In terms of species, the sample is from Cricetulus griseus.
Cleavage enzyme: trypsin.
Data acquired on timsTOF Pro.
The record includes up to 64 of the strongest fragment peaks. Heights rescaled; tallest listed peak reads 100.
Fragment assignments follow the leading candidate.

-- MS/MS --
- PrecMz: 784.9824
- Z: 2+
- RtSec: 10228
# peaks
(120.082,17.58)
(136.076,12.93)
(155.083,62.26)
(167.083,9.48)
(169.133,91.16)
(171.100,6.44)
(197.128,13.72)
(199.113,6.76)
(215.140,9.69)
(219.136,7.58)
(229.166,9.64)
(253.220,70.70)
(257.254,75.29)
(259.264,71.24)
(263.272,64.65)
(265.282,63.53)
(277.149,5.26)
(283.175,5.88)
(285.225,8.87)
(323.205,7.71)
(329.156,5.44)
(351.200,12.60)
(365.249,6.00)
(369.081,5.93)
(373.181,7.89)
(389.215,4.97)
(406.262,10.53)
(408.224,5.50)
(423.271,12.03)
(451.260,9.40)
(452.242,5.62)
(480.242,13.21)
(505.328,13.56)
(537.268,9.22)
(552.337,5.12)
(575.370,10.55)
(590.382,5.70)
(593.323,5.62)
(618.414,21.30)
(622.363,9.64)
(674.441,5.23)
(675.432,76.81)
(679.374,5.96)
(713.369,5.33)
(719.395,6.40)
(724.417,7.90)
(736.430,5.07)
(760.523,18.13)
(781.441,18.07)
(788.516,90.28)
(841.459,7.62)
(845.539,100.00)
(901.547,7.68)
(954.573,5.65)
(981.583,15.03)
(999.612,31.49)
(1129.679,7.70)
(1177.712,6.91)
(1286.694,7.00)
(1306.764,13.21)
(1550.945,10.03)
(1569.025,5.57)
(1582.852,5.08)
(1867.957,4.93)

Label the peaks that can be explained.
- y7, 724.417
- y8 +G, 781.441
- b1 +(tmtpro)-T, 406.262
- b2 +V, 505.328
- b3 +L, 618.414
- b4 +G, 675.432
- b5 +I, 788.516
- b6 +G, 845.539
- b8 +PG, 999.612
- y5-H2O, 552.337
- b10-H2O, 1177.712
- b11-H2O, 1306.764
- a5, 760.523
- internal-PGPV, 351.200
- internal-PGPVE, 480.242
- internal-PGPVEL, 593.323

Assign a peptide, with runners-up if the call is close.
(tmtpro)-TVLGIGPGPVELI
Est. probability: 99%

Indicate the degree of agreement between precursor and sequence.
The m/z calculates to 784.9828, so the error is -0.5 ppm.

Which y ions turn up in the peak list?
y7 and y8.

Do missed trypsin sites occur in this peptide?
Zero missed sites.

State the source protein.
Peptidyl-tRNA hydrolase 2, mitochondrial (Ptrh2, A0A9J7GBP1), residues 212 to 224; number of other genes with the same peptide: 3.